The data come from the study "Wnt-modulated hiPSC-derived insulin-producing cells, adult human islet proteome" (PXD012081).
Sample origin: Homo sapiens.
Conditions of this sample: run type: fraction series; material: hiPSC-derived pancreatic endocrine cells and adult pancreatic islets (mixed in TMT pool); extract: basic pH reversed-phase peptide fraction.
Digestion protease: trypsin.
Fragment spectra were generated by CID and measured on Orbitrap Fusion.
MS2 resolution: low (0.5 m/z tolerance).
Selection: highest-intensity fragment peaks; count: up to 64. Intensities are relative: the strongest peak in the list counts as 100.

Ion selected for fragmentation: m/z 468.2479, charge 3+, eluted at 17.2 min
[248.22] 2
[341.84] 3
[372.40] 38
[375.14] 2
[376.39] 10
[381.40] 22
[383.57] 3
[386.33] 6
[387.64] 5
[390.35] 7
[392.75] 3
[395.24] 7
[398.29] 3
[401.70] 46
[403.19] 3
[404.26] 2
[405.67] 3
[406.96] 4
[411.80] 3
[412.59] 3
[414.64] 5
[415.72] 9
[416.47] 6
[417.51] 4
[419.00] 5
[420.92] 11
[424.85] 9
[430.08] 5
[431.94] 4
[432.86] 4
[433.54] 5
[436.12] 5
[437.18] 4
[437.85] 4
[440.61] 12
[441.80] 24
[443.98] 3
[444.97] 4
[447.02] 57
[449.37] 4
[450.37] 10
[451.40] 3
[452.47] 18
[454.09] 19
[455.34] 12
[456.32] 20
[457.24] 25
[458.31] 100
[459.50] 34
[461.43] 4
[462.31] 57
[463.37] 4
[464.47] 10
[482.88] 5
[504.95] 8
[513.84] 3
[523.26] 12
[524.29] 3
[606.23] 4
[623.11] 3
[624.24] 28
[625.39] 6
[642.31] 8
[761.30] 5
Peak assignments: 395.24 y3, 523.26 y4, 624.24 y5, 761.30 y6, 424.85 y7++, 458.31 b2, 642.31 b4, 440.61 b6++, 415.72 y7-H2O++, 464.47 y8-H2O++, 381.40 y6++ or b5-H2O++, 462.31 precursor-H2O+++, 459.50 b2 iso1, 625.39 y5 iso1
Peptide: [+229.1629]-IDPSHTQGYR
Conf.: 95%
Mods: a TMT 6/10/11-plex tag on the N-terminus | Calculated mass: 1401.7204 Da | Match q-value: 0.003 | Protein: Interleukin-6 receptor subunit beta (IL6ST, P40189) | Residues: 336-345 | Organism: Homo sapiens